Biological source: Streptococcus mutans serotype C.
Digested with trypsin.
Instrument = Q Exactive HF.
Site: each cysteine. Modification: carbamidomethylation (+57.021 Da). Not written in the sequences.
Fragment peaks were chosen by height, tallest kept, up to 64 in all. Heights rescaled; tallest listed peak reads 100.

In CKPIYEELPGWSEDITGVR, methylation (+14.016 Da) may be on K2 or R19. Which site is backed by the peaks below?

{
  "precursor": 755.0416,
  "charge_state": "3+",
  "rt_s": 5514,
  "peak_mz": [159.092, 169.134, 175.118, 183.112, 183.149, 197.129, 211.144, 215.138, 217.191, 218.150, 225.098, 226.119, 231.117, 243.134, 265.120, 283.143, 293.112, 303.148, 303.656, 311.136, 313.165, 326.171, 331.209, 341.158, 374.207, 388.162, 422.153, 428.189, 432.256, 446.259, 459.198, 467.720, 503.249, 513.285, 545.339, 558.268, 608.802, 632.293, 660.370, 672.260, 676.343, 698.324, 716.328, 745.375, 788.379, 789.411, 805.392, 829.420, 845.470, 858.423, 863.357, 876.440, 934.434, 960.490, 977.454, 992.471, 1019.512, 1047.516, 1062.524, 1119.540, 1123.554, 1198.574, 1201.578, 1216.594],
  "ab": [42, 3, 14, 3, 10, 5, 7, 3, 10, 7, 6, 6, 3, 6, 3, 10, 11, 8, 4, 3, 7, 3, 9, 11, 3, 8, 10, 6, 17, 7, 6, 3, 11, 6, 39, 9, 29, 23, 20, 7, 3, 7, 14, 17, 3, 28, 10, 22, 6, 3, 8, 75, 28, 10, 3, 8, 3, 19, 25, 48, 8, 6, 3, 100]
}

y8 at 876.440, y10 at 1119.540 and y11 at 1216.594 can be matched with the modification on K2, but not with it on R19. The answer is K2, corresponding to CK[Methyl]PIYEELPGWSEDITGVR.

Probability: 90%
Peak identities: y1 at 175.118, y3 at 331.209, y4 at 432.256, y5 at 545.339, y6 at 660.370, y7 at 789.411, y8 at 876.440, y9 at 1062.524, y10 at 1119.540, y11 at 1216.594, y11^2+ at 608.802, b2 at 303.148, b4 at 513.285, b5 at 676.343, b6 at 805.392, b7 at 934.434, b7^2+ at 467.720, b8 at 1047.516, y8-18 at 858.423, y11-18 at 1198.574, int. PI-28 at 183.149, int. IT-18 at 197.129, int. PI at 211.144, int. IT at 215.138, int. EL at 243.134, int. YE-28 at 265.120, int. YE at 293.112, int. PGW at 341.158, int. PIY at 374.207, int. YEE at 422.153, int. PGWS at 428.189, int. PIYE at 503.249, int. PIYEE at 632.293, int. PGWSED at 672.260, int. PIYEEL at 745.375, imm W at 159.092